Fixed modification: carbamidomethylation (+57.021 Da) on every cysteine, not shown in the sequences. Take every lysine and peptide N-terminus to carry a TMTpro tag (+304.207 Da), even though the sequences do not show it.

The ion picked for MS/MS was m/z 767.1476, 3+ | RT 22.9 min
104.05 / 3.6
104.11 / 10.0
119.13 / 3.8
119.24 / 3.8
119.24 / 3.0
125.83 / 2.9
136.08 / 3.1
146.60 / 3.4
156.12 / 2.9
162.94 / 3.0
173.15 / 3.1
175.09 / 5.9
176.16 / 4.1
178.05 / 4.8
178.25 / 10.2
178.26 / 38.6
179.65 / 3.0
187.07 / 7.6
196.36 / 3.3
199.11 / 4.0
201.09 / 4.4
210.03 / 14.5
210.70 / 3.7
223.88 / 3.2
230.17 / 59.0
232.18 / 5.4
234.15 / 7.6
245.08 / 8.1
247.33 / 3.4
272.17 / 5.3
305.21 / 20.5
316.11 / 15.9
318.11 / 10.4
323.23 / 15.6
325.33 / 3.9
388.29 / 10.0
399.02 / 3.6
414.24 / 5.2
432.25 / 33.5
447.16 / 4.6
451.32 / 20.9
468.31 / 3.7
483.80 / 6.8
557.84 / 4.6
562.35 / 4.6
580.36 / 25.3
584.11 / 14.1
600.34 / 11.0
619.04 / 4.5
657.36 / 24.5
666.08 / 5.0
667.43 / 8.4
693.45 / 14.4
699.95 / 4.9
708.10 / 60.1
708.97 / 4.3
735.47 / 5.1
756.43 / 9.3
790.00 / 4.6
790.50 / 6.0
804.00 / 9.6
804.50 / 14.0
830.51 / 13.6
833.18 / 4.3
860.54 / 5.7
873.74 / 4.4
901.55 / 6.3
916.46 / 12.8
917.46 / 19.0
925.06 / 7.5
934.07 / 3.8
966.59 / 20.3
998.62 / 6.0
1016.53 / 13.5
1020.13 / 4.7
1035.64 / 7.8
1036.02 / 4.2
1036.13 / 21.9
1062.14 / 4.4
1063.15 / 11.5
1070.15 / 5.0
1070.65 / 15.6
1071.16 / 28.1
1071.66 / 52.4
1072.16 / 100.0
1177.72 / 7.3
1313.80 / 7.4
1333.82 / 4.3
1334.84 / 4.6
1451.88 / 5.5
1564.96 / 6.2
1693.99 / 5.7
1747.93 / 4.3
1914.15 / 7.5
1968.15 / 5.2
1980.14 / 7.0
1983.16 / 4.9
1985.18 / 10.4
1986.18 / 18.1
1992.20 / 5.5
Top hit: GKGDKAHIEK (very likely, 90%)
Precursor error: +1.9 ppm
Intensity explained: 17%
Bonds covered: 6 of 9
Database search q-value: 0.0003
Protein: 60 kDa heat shock protein, mitochondrial (Hspd1, P63038)
Location: 360-369
Taxon: Mus musculus
Peak assignments: 451.32: y1; 580.36: y2; 693.45: y3; 830.51: y4; 901.55: y5; 667.43: y6 2+; 966.59: b4; 483.80: b4 2+; 699.95: b5 2+; 735.47: b6 2+; 804.00: b7 2+; 860.54: b8 2+; 925.06: b9 2+; 562.35: y2-H2O; 305.21: intact tag; 804.50: b7 2+ isotope

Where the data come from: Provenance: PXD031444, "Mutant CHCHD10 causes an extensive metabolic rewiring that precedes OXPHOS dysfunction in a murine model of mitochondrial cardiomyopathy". Species of origin: Mus musculus. Experimental condition: material: heart. Peptides were produced with trypsin as the protease. Instrument: Orbitrap Fusion Lumos; fragmentation: HCD.